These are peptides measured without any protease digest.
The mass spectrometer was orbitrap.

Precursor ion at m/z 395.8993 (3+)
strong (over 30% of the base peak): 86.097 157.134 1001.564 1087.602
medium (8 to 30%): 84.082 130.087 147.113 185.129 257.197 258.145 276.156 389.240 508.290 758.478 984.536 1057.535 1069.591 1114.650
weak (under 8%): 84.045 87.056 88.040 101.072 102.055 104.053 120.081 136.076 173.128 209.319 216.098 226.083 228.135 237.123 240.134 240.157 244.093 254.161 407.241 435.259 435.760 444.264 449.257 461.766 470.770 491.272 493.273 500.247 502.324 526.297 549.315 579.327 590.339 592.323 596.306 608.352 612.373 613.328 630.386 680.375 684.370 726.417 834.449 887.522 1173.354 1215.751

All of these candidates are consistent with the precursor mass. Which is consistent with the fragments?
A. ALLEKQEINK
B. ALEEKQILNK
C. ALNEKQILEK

Select C (ALNEKQILEK). The b and y ions that match come to 4 for A, 4 for B and 12 for C.

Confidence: 0.99
Ions assigned:
84.045 imm. E-H2O
84.082 imm. K-NH3
86.097 imm. L/I
87.056 imm. N
101.072 imm. Q
102.055 imm. E
130.087 y1-NH3
147.113 y1
157.134 a2
185.129 b2
216.098 NE-CO internal
226.083 NE-H2O internal
228.135 LN internal
244.093 NE internal
258.145 y2-H2O
276.156 y2
389.240 y3
435.259 y7-H2O(2+)
444.264 y7(2+)
500.247 NEKQ internal
502.324 y4
549.315 y9-NH3(2+)
612.373 y5-H2O
630.386 y5
684.370 b6
758.478 y6
887.522 y7
984.536 y8-NH3
1001.564 y8
1114.650 y9